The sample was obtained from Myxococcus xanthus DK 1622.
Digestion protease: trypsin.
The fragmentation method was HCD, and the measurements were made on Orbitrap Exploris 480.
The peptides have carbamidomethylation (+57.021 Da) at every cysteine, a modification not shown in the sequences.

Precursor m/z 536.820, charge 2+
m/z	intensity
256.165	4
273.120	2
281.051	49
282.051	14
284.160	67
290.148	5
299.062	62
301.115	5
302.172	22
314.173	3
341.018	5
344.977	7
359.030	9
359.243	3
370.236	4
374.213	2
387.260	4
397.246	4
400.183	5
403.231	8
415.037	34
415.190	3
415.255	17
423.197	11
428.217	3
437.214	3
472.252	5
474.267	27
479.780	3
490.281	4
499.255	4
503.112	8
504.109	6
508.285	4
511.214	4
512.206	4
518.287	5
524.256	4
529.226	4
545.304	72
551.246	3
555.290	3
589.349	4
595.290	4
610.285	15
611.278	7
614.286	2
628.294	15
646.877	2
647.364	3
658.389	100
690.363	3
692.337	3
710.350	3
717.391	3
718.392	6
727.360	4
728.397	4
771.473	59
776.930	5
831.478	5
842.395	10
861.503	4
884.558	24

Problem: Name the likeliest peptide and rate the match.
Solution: STLLLAALDR
Conf.: 99%
Close rivals: none close

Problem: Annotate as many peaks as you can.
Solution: 290.148 = y2; 403.231 = y3; 474.267 = y4; 545.304 = y5; 658.389 = y6; 771.473 = y7; 884.558 = y8; 302.172 = b3; 415.255 = b4; 273.120 = y2-NH3; 284.160 = b3-H2O; 397.246 = b4-H2O; 387.260 = a4; 256.165 = int LAA